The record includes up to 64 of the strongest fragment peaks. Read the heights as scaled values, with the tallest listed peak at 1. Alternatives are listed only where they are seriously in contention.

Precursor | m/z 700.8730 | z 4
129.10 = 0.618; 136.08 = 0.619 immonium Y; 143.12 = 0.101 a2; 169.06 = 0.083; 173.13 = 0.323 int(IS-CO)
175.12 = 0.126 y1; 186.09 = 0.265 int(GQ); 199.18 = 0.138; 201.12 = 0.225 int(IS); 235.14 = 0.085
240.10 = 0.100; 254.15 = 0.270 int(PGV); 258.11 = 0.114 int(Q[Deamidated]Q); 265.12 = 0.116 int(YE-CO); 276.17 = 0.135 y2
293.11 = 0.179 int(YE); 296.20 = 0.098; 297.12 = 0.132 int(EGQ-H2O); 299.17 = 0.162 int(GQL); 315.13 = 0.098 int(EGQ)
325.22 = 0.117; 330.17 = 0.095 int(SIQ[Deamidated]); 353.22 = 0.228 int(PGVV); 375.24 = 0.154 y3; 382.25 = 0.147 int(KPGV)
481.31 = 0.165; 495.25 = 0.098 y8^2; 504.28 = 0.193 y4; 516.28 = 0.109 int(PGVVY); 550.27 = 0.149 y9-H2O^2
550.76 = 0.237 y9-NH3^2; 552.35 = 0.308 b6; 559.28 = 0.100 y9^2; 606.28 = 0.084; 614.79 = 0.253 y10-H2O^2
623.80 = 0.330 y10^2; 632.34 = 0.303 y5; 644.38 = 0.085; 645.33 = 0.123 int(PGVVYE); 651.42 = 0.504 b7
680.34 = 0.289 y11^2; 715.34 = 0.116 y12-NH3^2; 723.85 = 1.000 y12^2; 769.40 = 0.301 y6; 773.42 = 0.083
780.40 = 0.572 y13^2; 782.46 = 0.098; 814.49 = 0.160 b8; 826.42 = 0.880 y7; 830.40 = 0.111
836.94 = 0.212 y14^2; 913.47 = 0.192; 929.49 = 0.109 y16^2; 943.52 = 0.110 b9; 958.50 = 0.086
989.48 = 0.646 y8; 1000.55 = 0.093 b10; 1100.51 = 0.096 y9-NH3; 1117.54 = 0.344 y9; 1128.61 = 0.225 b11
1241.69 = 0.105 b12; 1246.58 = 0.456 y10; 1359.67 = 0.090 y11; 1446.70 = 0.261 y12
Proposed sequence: GLKPGVVYEGQLISIQ[Deamidated]QYGHQEVTR
Est. probability: 99%
Modifications: deamidation on Q16 | Molecular formula: C125H198N34O39 | Error: +2.6 ppm | Explained intensity: 85% | Bond coverage: 19 of 24 | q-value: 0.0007 | From protein: Fibronectin (FN1, P02751) | Precursor neutral mass: 2799.463 Da | Order not shown by the fragments: G1-V6

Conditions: The sample is from Homo sapiens. Experimental condition: material: nucleus pulposus; treatment: ex vivo explant culture with heavy arginine and lysine in hypoxia (1% oxygen); time: 7 days; medium: arginine- and lysine-free alpha-MEM with 10% dialysed FBS, Arg6 and Lys4. enzyme=trypsin. Note that the data were acquired on Orbitrap Fusion Lumos with HCD fragmentation.